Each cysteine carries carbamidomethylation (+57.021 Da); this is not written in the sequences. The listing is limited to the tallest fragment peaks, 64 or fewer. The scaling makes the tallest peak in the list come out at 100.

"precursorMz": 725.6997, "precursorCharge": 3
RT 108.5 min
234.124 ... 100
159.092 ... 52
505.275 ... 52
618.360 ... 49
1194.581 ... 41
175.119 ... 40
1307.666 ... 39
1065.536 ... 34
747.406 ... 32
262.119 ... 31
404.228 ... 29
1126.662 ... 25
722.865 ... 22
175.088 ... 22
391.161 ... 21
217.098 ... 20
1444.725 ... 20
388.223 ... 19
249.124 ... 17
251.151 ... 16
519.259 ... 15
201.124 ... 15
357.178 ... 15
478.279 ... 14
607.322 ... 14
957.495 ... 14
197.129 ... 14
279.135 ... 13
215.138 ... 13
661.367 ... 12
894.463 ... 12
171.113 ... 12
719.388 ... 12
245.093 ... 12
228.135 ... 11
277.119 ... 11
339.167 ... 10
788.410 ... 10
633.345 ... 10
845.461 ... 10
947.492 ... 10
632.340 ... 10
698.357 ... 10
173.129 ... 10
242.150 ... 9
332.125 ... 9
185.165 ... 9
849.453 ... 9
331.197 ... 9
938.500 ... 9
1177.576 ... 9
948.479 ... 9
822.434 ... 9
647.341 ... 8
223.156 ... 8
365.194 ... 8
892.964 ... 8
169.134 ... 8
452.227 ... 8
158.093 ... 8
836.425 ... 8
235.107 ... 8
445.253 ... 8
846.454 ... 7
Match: NFELNIHLEGNFELTGATR
Estimated confidence: firm, 99%
Precursor mass error: +0.8 ppm; Cleavages seen: 13 of 18; Observed mass: 2174.077 Da; Order not shown by the fragments: N1-F2, N5-I6, G10-N11, G16-T18
Assigned peaks: 234.124 (a2), 505.275 (y5), 618.360 (y6), 1194.581 (y11), 175.119 (y1), 1307.666 (y12), 1065.536 (y10), 747.406 (y7), 262.119 (b2), 404.228 (y4), 722.865 (y13++), 391.161 (b3), 1444.725 (y13), 249.124 (internal-FE-CO), 251.151 (internal-IH), 357.178 (internal-ELN), 478.279 (internal-LNIH), 957.495 (y17++), 197.129 (internal-LT-H2O), 215.138 (internal-LT), 894.463 (y8), 245.093 (b2-NH3), 228.135 (internal-LN), 277.119 (internal-FE), 339.167 (internal-ELN-H2O), 948.479 (y17-H2O++), 223.156 (internal-IH-CO), 365.194 (y7-H2O++), 892.964 (y16++), 158.093 (y1-NH3), 836.425 (y15++)

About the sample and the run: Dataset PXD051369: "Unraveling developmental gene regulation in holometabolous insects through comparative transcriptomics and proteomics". The sample under study is from Bombyx mori. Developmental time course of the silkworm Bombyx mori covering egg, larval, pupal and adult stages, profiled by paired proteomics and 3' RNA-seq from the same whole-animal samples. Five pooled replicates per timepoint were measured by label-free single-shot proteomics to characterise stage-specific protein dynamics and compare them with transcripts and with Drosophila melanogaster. Cryo-milled whole animals lysed in LDS/DTT, short NuPAGE gel run, in-gel trypsin digestion, C18 StageTips; 50 cm C18 nanoLC, Orbitrap Exploris 480, positive mode, top-20 DDA; MaxQuant LFQ. Conditions of this sample: material: whole animal; time: egg, freshly laid (white); stage: egg. The digestion used trypsin. Acquisition details: instrument Orbitrap Exploris 480, fragmentation HCD.